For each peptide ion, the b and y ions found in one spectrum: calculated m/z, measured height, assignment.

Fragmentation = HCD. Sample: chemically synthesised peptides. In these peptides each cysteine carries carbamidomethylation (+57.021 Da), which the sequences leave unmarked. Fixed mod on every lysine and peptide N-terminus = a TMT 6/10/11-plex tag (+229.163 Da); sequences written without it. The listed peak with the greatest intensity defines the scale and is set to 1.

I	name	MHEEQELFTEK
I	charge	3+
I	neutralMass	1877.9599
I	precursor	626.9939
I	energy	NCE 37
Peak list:
249.638 0.09 <b2(2+)>
314.160 0.26 <b3(2+)>
361.211 0.12 <b1>
376.276 0.48 <y1>
378.681 0.48 <b4(2+)>
442.710 0.87 <b5(2+)>
498.284 0.30 <y6(2+)>
505.318 0.43 <y2>
507.232 1.00 <b6(2+)>
563.774 0.08 <b7(2+)>
606.366 0.83 <y3>
626.835 0.23 <y8(2+)>
627.312 0.42 <b3>
753.434 0.61 <y4>
756.355 0.33 <b4>
866.518 0.16 <y5>
884.413 0.10 <b5>
995.561 0.03 <y6>
1013.456 0.17 <b6>
1126.540 0.03 <b7>

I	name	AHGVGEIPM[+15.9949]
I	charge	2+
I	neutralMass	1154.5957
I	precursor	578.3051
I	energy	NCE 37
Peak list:
166.053 0.27 <y1>
263.106 1.00 <y2>
297.682 0.03 <b4(2+)>
301.207 0.07 <b1>
326.192 0.08 <b5(2+)>
376.190 0.01 <y3>
390.714 0.13 <b6(2+)>
438.266 0.12 <b2>
495.288 0.16 <b3>
594.356 0.15 <b4>
651.378 0.17 <b5>
780.420 0.82 <b6>
893.504 0.10 <b7>

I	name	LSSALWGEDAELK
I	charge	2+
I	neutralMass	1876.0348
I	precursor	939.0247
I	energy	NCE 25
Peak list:
343.254 0.59 <b1>
376.276 0.76 <y1>
430.286 0.26 <b2>
489.360 0.51 <y2>
517.318 0.24 <b3>
588.355 0.52 <b4>
618.402 0.13 <y3>
689.440 1.00 <y4>
701.440 0.99 <b5>
804.466 0.28 <y5>
887.519 0.68 <b6>
933.509 0.13 <y6>
944.540 0.12 <b7>
990.531 0.90 <y7>
1073.583 0.19 <b8>
1176.610 0.57 <y8>
1188.610 0.59 <b9>
1259.647 0.08 <b10>
1289.694 0.24 <y9>
1360.731 0.12 <y10>
1388.690 0.27 <b11>
1447.763 0.12 <y11>
1501.774 0.22 <b12>
1534.795 0.30 <y12>

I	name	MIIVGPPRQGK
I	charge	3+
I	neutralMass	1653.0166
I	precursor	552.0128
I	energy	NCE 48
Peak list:
361.211 0.90 <b1>
376.276 0.11 <y1>
407.758 0.01 <y5(2+)>
433.297 0.26 <y2>
456.285 0.05 <y6(2+)>
474.295 1.00 <b2>
484.796 0.05 <y7(2+)>
534.330 0.04 <y8(2+)>
547.341 0.02 <b8(2+)>
561.356 0.20 <y3>
587.379 0.65 <b3>
590.872 0.03 <y9(2+)>
647.414 0.03 <y10(2+)>
686.447 0.15 <b4>
743.469 0.23 <b5>
911.562 0.05 <y6>
937.574 0.02 <b7>
968.584 0.06 <y7>
1067.652 0.07 <y8>
1180.736 0.03 <y9>

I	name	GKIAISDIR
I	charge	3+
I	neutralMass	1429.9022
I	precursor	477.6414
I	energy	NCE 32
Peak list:
175.119 0.06 <y1>
288.203 0.70 <y2>
322.728 0.01 <b2(2+)>
379.270 0.02 <b3(2+)>
414.789 0.05 <b4(2+)>
471.331 0.04 <b5(2+)>
514.847 0.03 <b6(2+)>
572.361 1.00 <b7(2+)>
572.866 0.49 <y8(2+)>
628.903 0.02 <b8(2+)>

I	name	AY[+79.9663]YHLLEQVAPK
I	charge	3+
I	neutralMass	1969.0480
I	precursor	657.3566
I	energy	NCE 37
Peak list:
237.168 0.03 <y2(2+)>
301.207 0.02 <b1>
376.276 0.27 <y1>
422.683 1.00 <b4(2+)>
473.328 0.86 <y2>
479.225 0.38 <b5(2+)>
535.767 0.19 <b6(2+)>
544.237 0.03 <b2>
544.366 0.34 <y3>
600.289 0.28 <b7(2+)>
643.434 0.12 <y4>
664.318 0.19 <b8(2+)>
707.300 0.08 <b3>
713.852 0.03 <b9(2+)>
749.371 0.01 <b10(2+)>
771.493 0.06 <y5>
844.359 0.16 <b4>
900.535 0.07 <y6>
957.443 0.05 <b5>
1013.619 0.03 <y7>
1070.527 0.01 <b6>
1199.570 0.02 <b7>

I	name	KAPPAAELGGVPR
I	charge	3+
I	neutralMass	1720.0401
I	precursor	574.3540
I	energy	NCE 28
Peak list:
175.119 0.12 <y1>
272.172 0.11 <y2>
294.218 0.24 <b1(2+)>
299.687 0.02 <y6(2+)>
329.736 1.00 <b2(2+)>
378.263 0.40 <b3(2+)>
428.262 0.07 <y4>
462.308 0.37 <b5(2+)>
483.772 0.05 <y10(2+)>
485.283 0.34 <y5>
497.826 0.29 <b6(2+)>
532.298 0.80 <y11(2+)>
562.347 1.00 <b7(2+)>
587.428 0.16 <b1>
598.367 0.35 <y6>
618.889 0.37 <b8(2+)>
647.400 0.16 <b9(2+)>
658.465 0.36 <b2>
675.911 0.53 <b10(2+)>
725.445 0.26 <b11(2+)>
727.410 0.11 <y7>
773.971 0.04 <b12(2+)>
798.447 0.18 <y8>
869.484 0.08 <y9>
966.537 0.25 <y10>
1063.589 0.26 <y11>
1134.627 0.04 <y12>